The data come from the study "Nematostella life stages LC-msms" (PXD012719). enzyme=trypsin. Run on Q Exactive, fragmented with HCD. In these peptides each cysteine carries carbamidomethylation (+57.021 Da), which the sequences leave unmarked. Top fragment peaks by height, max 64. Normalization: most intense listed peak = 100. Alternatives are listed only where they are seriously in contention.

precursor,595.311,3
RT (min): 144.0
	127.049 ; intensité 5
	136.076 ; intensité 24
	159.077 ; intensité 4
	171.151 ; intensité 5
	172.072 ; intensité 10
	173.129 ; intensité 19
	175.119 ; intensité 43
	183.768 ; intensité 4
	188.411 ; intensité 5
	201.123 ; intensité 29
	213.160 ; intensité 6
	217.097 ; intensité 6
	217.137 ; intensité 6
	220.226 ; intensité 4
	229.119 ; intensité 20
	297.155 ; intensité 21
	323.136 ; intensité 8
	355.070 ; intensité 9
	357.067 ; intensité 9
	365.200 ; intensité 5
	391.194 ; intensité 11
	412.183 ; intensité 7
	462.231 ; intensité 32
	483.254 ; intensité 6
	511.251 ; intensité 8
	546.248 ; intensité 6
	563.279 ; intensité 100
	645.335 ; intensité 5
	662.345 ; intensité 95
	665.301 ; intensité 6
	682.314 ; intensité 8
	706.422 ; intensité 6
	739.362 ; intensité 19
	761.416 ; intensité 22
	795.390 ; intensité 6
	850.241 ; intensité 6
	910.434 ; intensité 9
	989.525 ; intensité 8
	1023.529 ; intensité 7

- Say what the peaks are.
  175.119 is y1 | 391.194 is y3 | 462.231 is y4 | 563.279 is y5 | 662.345 is y6 | 761.416 is y7 | 989.525 is y9 | 172.072 is b2 | 682.314 is b7 | 910.434 is b9 | 546.248 is y5-17 | 323.136 is b4-17 | 173.129 is VT-28 internal | 201.123 is VT internal | 213.160 is VI internal | 229.119 is ID internal | 297.155 is PAQ internal | 412.183 is PAQD internal | 511.251 is PAQDV internal

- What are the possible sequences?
  GNPAQDVIDLVVTATDR (99%)

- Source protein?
  Cadherin 3 (A0A4Y6AD02), residues 427 to 443; it is shared, with other genes numbering 1.

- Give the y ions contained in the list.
  y1, y3, y4, y5, y6, y7 and y9.

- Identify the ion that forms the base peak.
  It is y5 at m/z 563.279: the last 5 residues (TATDR), charge 1+.

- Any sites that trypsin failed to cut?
  Count: 0.